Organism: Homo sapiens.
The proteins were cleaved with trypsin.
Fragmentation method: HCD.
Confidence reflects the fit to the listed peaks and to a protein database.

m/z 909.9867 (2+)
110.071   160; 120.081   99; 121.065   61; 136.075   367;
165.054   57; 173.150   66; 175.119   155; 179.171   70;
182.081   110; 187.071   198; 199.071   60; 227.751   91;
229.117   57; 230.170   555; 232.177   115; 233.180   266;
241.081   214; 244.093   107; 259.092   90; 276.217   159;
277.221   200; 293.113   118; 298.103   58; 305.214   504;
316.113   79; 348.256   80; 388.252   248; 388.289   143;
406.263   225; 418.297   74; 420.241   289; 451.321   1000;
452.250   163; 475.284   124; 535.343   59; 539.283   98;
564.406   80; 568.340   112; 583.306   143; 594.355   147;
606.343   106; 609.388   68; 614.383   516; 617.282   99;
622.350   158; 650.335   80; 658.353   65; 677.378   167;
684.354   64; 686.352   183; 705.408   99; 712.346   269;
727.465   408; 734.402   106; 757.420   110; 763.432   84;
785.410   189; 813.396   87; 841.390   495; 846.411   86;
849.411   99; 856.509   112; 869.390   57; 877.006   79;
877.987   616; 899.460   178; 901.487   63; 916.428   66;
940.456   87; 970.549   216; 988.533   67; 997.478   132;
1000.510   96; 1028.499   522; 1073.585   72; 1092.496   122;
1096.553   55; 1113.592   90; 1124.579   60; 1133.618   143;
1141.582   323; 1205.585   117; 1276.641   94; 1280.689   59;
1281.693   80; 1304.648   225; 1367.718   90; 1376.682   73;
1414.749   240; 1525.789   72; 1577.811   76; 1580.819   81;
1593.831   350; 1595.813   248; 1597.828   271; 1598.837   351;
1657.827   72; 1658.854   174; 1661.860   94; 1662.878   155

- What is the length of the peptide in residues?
  Residue count: 9.

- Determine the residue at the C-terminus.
  Lysine, symbol K.

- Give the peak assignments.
  451.321 y1 | 614.383 y2 | 727.465 y3 | 856.509 y4 | 970.549 y5 | 1133.618 y6 | 1280.689 y7 | 1367.718 y8 | 452.250 b1 | 539.283 b2 | 686.352 b3 | 849.411 b4 | 1092.496 b6 | 1205.585 b7 | 420.241 y4-NH3++ | 475.284 b2-CH4SO | 622.350 b3-CH4SO | 899.460 b5-CH4SO | 1028.499 b6-CH4SO | 1141.582 b7-CH4SO | 1304.648 b8-CH4SO | 658.353 a3 | 877.987 parent-CH4SO++ | 120.081 immonium F | 136.075 immonium Y | 305.214 intact tag | 1281.693 y7 M+1

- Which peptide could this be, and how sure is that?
  (+304.21)-M(+15.99)SFYNELYK(+304.21) - confident, 99%

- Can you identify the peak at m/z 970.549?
  That peak, m/z 970.549, is y5: the last 5 residues (NELYK), charge 1+.

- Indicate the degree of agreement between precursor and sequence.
  The calculated value is m/z 909.9832, and the resulting error is +3.8 ppm.

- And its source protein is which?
  Nucleoporin NUP188 (NUP188, Q5SRE5), residues 471 to 479.

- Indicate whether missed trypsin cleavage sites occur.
  Count: 0.